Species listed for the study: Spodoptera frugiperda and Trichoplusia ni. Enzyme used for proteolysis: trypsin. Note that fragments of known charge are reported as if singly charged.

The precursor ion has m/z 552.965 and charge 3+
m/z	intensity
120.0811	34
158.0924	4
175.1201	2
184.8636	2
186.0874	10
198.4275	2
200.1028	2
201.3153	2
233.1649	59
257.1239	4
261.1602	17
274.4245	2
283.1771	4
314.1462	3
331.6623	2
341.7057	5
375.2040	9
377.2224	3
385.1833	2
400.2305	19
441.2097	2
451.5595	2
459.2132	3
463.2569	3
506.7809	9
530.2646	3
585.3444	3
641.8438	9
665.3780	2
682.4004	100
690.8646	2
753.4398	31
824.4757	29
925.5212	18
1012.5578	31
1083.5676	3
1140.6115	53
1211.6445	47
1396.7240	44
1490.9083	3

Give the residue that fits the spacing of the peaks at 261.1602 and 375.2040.
The observed gap, 114.0438, agrees with the residue mass of asparagine (N), 114.0429.

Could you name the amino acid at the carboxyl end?
R, that is, arginine.

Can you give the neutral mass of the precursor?
M = (m/z − 1.00728) × 3 = 1655.873 Da.

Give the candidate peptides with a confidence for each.
1. FINAAGASTAAPGKPQR (prob. 99%)

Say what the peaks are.
imm(F) at 120.0811; y1-NH3 at 158.0924; y1 at 175.1201; internal NA at 186.0874; internal AAG at 200.1028; a2 at 233.1649; internal NAA at 257.1239; b2 at 261.1602; internal PGK at 283.1771; internal NAAG at 314.1462; y6²⁺ at 341.7057; b3 at 375.2040; y7²⁺ at 377.2224; y3 at 400.2305; y9²⁺ at 463.2569; y10²⁺ at 506.7809; y5 at 585.3444; y14²⁺ at 641.8438; y6-NH3 at 665.3780; y6 at 682.4004; y7 at 753.4398; y8 at 824.4757; y9 at 925.5212; y10 at 1012.5578; y12 at 1140.6115; y13 at 1211.6445; y15 at 1396.7240

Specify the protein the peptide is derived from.
Centromere-associated protein E-like isoform X1 (LOC113505257, A0A7E5WSC0, Trichoplusia ni), residues 2743 to 2759.

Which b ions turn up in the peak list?
b2 and b3.